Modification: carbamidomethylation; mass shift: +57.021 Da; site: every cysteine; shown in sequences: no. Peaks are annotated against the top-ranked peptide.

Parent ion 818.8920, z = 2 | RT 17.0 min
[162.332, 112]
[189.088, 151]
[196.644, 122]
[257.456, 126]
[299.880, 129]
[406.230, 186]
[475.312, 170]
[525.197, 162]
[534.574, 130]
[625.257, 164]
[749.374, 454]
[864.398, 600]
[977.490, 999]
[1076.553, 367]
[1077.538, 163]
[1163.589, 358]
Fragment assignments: 406.230 y4, 749.374 y7 +TQN, 864.398 y8 +D, 977.490 y9 +I, 1076.553 y10 +V, 1163.589 y11 +S, 189.088 b2 +ST
Peptide: STGNNSVIDTQNGTTK 90%
Modifications: none | Elemental formula: C64H109N21O29 | Theoretical neutral mass: 1635.7700 Da | Mass error: -0.3 ppm | Share of listed intensity explained: 71%

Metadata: Sample details: organism: Plasmodium falciparum. The proteins were cleaved with trypsin. Peptides were fragmented with HCD.